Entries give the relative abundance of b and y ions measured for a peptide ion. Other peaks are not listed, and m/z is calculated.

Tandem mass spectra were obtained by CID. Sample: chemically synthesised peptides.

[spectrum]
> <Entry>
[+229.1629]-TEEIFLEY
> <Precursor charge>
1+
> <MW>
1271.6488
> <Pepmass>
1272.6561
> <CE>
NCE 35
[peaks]
460.260=7.0 b2
589.303=29.0 b3
702.387=36.0 b4
849.456=62.0 b5
962.540=60.0 b6
1091.582=100.0 b7

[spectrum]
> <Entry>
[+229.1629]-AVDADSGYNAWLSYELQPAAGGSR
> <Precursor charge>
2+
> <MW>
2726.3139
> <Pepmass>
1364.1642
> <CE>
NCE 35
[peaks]
400.276=6.0 b2
447.231=4.0 y5
515.303=69.0 b3
518.268=2.0 y6
586.340=9.0 b4
615.321=73.0 y7
701.367=100.0 b5
743.379=18.0 y8
788.399=12.0 b6
803.405=1.0 y15^2
845.420=16.0 b7
856.464=43.0 y9
860.426=1.0 y16^2
941.958=1.0 y17^2
985.506=35.0 y10
1008.484=28.0 b8
1071.498=1.0 y20^2
1122.526=45.0 b9
1148.569=33.0 y11
1193.564=66.0 b10
1235.601=97.0 y12
1348.686=26.0 y13
1379.643=31.0 b11
1492.727=48.0 b12
1534.765=47.0 y14
1579.759=13.0 b13
1605.802=31.0 y15
1719.845=29.0 y16
1742.822=7.0 b14
1871.865=22.0 b15
1882.908=9.0 y17
1939.930=15.0 y18
1984.949=17.0 b16

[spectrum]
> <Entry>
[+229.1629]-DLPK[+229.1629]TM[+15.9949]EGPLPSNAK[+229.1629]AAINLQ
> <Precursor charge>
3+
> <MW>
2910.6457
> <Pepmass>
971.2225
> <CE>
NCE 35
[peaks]
345.197=3.0 b1
458.281=2.0 b2
645.362=4.0 b7^2
673.873=3.0 b8^2
678.396=3.0 y11^2
722.400=2.0 b9^2
778.942=19.0 b10^2
870.984=1.0 b12^2
912.592=3.0 b4
928.005=4.0 b13^2
950.014=100.0 y16^2
986.620=2.0 y7
1057.657=2.0 y8
1142.153=2.0 b15^2
1171.700=1.0 y9
1177.672=2.0 b16^2
1179.167=1.0 y18^2
1213.190=2.0 b17^2
1227.693=4.0 y19^2
1258.732=1.0 y10
1269.732=3.0 b18^2
1284.235=5.0 y20^2
1289.718=1.0 b7
1346.739=3.0 b8
1355.784=12.0 y11
1556.876=2.0 b10
1622.943=2.0 y14

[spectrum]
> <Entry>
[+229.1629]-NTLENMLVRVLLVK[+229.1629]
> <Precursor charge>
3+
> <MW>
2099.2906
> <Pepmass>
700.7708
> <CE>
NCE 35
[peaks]
344.213=25.9 b1
376.276=100.0 y1
400.794=11.1 y5^2
445.261=22.2 b2
475.344=81.5 y2
478.845=11.1 y6^2
528.379=11.1 y7^2
558.345=22.2 b3
584.921=14.8 y8^2
588.428=100.0 y3
650.441=85.2 y9^2
687.387=70.4 b4
707.462=51.9 y10^2
756.942=25.9 b11^2
771.984=18.5 y11^2
800.581=62.9 y5
801.430=74.1 b5
813.484=77.8 b12^2
828.526=92.6 y12^2
863.018=81.5 b13^2
879.050=100.0 y13^2
932.471=51.9 b6
956.682=7.4 y6
1045.555=33.3 b7
1144.623=14.8 b8

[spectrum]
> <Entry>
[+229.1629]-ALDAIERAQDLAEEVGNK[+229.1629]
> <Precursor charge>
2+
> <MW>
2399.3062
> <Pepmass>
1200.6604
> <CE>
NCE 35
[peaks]
376.276=7.0 y1
414.291=1.0 b2
490.319=4.0 y2
529.318=22.0 b3
547.340=19.0 y3
599.343=1.0 b9^2
600.355=6.0 b4
646.409=13.0 y4
656.857=3.0 b10^2
713.440=6.0 b5
775.451=19.0 y5
779.923=11.0 y12^2
813.438=8.0 b13^2
842.482=13.0 b6
844.444=2.0 y13^2
877.960=7.0 b14^2
900.986=2.0 y14^2
904.494=10.0 y6
927.494=13.0 b15^2
936.505=60.0 y15^2
956.005=4.0 b16^2
975.531=13.0 y7
994.018=9.0 y16^2
998.583=7.0 b7
1013.026=7.0 b17^2
1050.560=2.0 y17^2
1069.620=5.0 b8
1088.615=96.0 y8
1312.706=100.0 b10
1331.700=4.0 y10
1402.738=8.0 y11
1425.790=8.0 b11
1496.827=8.0 b12
1558.839=10.0 y12
1625.870=11.0 b13
1687.881=3.0 y13
1754.912=13.0 b14
1853.981=7.0 b15
1872.002=10.0 y15
1911.002=2.0 b16

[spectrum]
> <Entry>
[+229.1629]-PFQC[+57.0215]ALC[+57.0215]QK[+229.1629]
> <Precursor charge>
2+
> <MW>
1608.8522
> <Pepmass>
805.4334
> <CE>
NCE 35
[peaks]
327.223=2.0 b1
376.276=47.0 y1
474.291=32.0 b2
504.334=31.0 y2
602.350=67.0 b3
642.326=2.0 y8^2
664.365=100.0 y3
762.381=55.0 b4
777.449=61.0 y4
833.418=57.0 b5
848.486=56.0 y5
946.502=67.0 b6
1008.517=89.0 y6
1106.532=31.0 b7
1136.575=38.0 y7
1234.591=35.0 b8
1283.644=20.0 y8

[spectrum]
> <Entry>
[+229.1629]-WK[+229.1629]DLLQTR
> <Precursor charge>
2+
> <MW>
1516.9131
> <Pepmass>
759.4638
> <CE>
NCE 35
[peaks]
276.167=2.0 y2
404.225=2.0 y3
416.250=3.0 b1
501.313=3.0 b4^2
517.309=4.0 y4
551.843=1.0 y7^2
557.855=4.0 b5^2
621.884=14.0 b6^2
630.393=100.0 y5
672.408=8.0 b7^2
745.420=5.0 y6
773.507=4.0 b2
888.534=90.0 b3
1001.618=3.0 b4
1102.678=6.0 y7
1114.703=5.0 b5
1242.761=4.0 b6
1343.809=6.0 b7

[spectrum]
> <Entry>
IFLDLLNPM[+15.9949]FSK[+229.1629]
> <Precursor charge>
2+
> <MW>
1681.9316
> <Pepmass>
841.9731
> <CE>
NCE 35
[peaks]
374.244=1.0 b3
376.276=14.0 y1
463.308=12.0 y2
489.271=9.0 b4
597.841=4.0 y8^2
602.355=18.0 b5
610.376=3.0 y3
655.355=3.0 y9^2
711.897=8.0 y10^2
715.439=31.0 b6
757.412=6.0 y4
785.431=8.0 y11^2
829.482=27.0 b7
854.464=100.0 y5
926.535=2.0 b8
968.507=54.0 y6
1073.570=2.0 b9
1081.591=14.0 y7
1194.675=4.0 y8
1220.638=4.0 b10
1307.670=5.0 b11
1309.702=2.0 y9

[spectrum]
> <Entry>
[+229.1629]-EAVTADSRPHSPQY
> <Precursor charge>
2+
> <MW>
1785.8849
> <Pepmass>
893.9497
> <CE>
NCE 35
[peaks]
359.213=8.0 b1
407.193=5.0 y3
430.250=11.0 b2
494.225=1.0 y4
529.318=11.0 b3
530.285=3.0 b8^2
630.366=8.0 b4
631.283=2.0 y5
647.341=3.0 b10^2
690.857=5.0 b11^2
701.403=5.0 b5
728.336=9.0 y6
739.383=4.0 b12^2
803.413=19.0 b13^2
816.430=96.0 b6
903.462=1.0 b7
971.469=100.0 y8
1059.563=11.0 b8
1086.496=6.0 y9
1156.616=3.0 b9
1157.533=7.0 y10
1258.581=12.0 y11
1293.675=3.0 b10
1357.650=5.0 y12
1380.707=5.0 b11
1428.687=10.0 y13

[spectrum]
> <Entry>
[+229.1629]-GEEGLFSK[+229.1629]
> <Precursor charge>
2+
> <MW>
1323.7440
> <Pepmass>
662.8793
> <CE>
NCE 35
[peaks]
287.192=7.0 b1
376.276=24.0 y1
416.234=41.0 b2
463.308=50.0 y2
545.277=71.0 b3
602.298=33.0 b4
610.376=68.0 y3
715.382=53.0 b5
723.460=18.0 y4
780.482=100.0 y5
862.451=46.0 b6
909.524=53.0 y6
949.483=20.0 b7
1038.567=11.0 y7

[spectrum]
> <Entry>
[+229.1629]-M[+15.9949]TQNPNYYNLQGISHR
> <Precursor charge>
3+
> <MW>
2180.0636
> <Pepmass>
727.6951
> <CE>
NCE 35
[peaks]
377.206=15.4 b1
399.210=46.1 y3
512.294=15.4 y4
544.286=15.4 y9^2
569.315=76.9 y5
606.312=23.1 b3
625.817=7.7 y10^2
682.839=7.7 y11^2
697.374=100.0 y6
731.365=15.4 y12^2
810.458=30.8 y7
852.416=7.7 y14^2
902.940=7.7 y15^2
924.501=53.9 y8
931.451=30.8 b6
1003.983=23.1 b15^2
1087.564=38.5 y9
1094.514=30.8 b7
1250.628=7.7 y10
1257.577=7.7 b8

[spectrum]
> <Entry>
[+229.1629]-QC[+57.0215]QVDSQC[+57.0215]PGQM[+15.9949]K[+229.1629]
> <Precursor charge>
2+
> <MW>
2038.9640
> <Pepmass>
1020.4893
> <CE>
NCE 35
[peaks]
376.276=7.1 y1
646.318=14.3 b3
745.386=14.3 b4
805.444=28.6 y5
860.413=100.0 b5
947.445=7.1 b6
965.475=21.4 y6
1075.504=14.3 b7
1180.565=50.0 y8
1235.535=35.7 b8
1295.592=14.3 y9
1517.667=7.1 b11

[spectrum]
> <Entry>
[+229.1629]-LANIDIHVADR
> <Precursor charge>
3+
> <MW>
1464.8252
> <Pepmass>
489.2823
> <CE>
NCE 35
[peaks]
175.119=13.0 y1
230.629=4.0 y4^2
290.146=2.0 y2
299.159=53.0 y5^2
343.254=4.0 b1
355.701=67.0 y6^2
361.183=33.0 y3
413.214=8.0 y7^2
414.291=5.0 b2
460.251=100.0 y4
469.756=2.0 y8^2
503.798=25.0 b7^2
526.778=12.0 y9^2
528.334=18.0 b3
553.332=19.0 b8^2
562.296=1.0 y10^2
588.851=3.0 b9^2
597.310=31.0 y5
641.418=6.0 b4
646.364=25.0 b10^2
710.394=6.0 y6
756.445=92.0 b5
825.421=4.0 y7
869.529=26.0 b6

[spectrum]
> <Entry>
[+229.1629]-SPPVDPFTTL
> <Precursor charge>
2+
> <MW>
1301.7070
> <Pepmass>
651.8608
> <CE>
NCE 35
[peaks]
233.150=17.6 y2
317.202=41.2 b1
334.197=11.8 y3
578.318=88.2 y5
610.376=76.5 b4
693.345=64.7 y6
725.403=100.0 b5
969.524=35.3 b7
986.519=70.6 y9
1070.572=58.8 b8